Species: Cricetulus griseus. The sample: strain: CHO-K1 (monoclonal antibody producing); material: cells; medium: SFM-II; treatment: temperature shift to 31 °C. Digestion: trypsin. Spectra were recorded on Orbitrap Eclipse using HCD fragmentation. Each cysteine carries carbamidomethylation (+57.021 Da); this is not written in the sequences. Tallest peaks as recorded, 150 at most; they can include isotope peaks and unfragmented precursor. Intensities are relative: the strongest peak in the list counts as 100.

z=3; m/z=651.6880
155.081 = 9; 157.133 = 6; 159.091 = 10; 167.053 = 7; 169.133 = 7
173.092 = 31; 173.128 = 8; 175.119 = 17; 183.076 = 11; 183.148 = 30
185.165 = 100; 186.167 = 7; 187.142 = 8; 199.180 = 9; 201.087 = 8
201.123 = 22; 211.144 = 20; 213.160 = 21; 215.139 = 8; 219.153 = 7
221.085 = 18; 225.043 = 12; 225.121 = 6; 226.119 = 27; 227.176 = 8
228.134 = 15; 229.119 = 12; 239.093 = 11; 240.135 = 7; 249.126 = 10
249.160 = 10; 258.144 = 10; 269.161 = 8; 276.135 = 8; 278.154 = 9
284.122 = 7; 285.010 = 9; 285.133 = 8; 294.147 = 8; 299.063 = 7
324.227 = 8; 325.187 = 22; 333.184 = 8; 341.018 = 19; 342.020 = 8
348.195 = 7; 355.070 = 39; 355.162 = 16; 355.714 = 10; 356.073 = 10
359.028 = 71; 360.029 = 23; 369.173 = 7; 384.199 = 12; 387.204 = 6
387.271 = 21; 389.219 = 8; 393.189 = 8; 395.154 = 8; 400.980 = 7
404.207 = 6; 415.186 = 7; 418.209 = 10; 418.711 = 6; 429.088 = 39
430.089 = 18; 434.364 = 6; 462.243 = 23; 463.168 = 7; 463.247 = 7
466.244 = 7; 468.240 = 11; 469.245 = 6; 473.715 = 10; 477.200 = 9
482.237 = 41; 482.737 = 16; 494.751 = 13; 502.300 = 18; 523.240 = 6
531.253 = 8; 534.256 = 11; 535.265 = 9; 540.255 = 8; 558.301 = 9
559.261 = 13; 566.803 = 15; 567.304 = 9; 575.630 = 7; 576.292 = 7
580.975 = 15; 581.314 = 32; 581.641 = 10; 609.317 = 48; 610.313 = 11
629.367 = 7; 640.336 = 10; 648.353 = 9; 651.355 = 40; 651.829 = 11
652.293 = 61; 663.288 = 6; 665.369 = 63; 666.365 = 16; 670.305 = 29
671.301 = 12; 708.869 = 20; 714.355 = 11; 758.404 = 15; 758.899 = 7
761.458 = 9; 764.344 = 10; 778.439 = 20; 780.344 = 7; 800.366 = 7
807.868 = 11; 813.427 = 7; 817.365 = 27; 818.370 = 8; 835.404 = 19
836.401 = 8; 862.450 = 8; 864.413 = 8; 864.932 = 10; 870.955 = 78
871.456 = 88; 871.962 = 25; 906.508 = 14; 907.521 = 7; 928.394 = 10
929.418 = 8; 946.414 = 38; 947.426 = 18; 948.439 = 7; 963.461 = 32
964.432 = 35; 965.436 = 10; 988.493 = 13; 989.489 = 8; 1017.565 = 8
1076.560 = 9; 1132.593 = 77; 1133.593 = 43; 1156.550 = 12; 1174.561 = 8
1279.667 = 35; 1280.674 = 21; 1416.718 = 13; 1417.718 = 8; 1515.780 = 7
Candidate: LVPQVHFPEQIYDVIR
Reliability: confident, 99%
Elemental formula: C92H141N23O24 | Calculated mass: 1952.0520 Da | Mass error: -5.0 ppm | Matched intensity: 38% | Bond coverage: 11 of 15 | Protein: Neutral cholesterol ester hydrolase 1 (Nceh1, G3H6H1) | Position in protein: 149-164 | Taxon: Cricetulus griseus | Precursor neutral mass: 1952.042 Da | Stretches of unproven order: L1-V2, P3-Q4, P8-E9, V14-I15
Ion assignments: 175.12: y1 | 185.17: a2 | 186.17: a2 M+1 | 213.16: b2 | 325.19: internal-VPQ | 333.18: y5(2+) | 355.16: internal-PEQ | 384.20: internal-VHF | 387.27: y3 | 462.24: internal-PQVH | 463.25: internal-PQVH M+1 | 502.30: y4 | 534.26: internal-EQIY | 566.80: y9(2+) | 567.30: y9(2+) M+1 | 580.98: y14(3+) | 609.32: internal-PQVHF | 640.34: y10(2+) | 665.37: y5 | 708.87: y11(2+) | 758.40: y12(2+) | 758.90: y12(2+) M+1 | 778.44: y6 | 813.43: y13-H2O(2+) | 862.45: y14-NH3(2+) | 870.96: y14(2+) | 871.46: y14(2+) M+1 | 871.96: y14(2+) M+2 | 906.51: y7 | 1132.59: y9 | 1133.59: y9 M+1 | 1279.67: y10 | 1280.67: y10 M+1 | 1416.72: y11 | 1417.72: y11 M+1 | 1515.78: y12